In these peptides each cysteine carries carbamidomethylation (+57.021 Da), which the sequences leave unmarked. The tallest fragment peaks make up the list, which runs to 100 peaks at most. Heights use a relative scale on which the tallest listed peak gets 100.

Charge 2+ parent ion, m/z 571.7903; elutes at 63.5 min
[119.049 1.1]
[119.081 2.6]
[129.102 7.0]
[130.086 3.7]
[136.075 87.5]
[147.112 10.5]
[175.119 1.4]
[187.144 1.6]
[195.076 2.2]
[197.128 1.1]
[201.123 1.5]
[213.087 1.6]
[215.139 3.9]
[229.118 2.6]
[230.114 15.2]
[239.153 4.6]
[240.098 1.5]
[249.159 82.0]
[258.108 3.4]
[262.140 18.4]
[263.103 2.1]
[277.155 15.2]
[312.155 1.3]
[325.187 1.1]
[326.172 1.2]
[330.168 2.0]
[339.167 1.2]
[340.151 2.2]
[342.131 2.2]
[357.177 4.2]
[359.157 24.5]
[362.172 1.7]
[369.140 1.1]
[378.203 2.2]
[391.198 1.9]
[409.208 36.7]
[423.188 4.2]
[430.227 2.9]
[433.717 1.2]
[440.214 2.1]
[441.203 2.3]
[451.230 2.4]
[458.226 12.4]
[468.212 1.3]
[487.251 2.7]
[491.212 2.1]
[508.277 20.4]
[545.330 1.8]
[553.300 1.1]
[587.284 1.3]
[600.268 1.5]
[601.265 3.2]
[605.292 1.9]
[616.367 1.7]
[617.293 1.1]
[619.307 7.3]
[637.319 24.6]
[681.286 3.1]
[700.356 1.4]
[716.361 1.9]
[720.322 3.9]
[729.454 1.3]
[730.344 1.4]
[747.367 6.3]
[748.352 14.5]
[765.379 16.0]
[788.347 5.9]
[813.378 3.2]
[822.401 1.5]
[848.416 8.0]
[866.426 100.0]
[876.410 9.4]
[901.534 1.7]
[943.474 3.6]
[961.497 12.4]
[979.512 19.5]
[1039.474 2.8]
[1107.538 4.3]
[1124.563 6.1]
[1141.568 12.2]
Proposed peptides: {"YLTQEVFDK": "99%"}
Mods: none
Formula: C53H79N11O17
Precursor error: +0.4 ppm
Intensity explained: 83%
Cleavages seen: 8 of 8
Protein: arginine kinase (g.35283, A0A1B6EIN3)
Location: 95-103
Observed mass: 1141.566 Da
Marked peaks:
* 129.102 = y1-18
* 130.086 = y1-17
* 136.075 = imm(Y)
* 147.112 = y1
* 187.144 = int LT-28
* 197.128 = int LT-18
* 201.123 = int EV-28
* 215.139 = int LT
* 229.118 = int EV
* 230.114 = int TQ
* 240.098 = int QE-18
* 249.159 = a2
* 258.108 = int QE
* 262.140 = y2
* 263.103 = int FD
* 277.155 = b2
* 339.167 = int QEV-18
* 357.177 = int QEV
* 359.157 = int TQE
* 362.172 = int VFD
* 378.203 = b3
* 391.198 = y3-18
* 409.208 = y3
* 433.717 = y7(2+)
* 458.226 = int TQEV
* 491.212 = int EVFD
* 508.277 = y4
* 617.293 = b5-18
* 619.307 = y5-18
* 637.319 = y5
* 716.361 = b6-18
* 747.367 = y6-18
* 748.352 = y6-17
* 765.379 = y6
* 848.416 = y7-18
* 866.426 = y7
* 961.497 = y8-18
* 979.512 = y8

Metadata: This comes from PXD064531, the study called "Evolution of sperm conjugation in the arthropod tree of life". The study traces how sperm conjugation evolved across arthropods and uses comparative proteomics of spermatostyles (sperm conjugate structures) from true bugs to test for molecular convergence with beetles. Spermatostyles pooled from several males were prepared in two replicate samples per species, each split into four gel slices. The sample: organism: Cuerna striata; material: spermatostyles (pooled from several males); extract: SDS-PAGE gel slice, in-gel tryptic digest; fraction: gel slice 3. For digestion, trypsin was used. Which instrument? Orbitrap Fusion Lumos.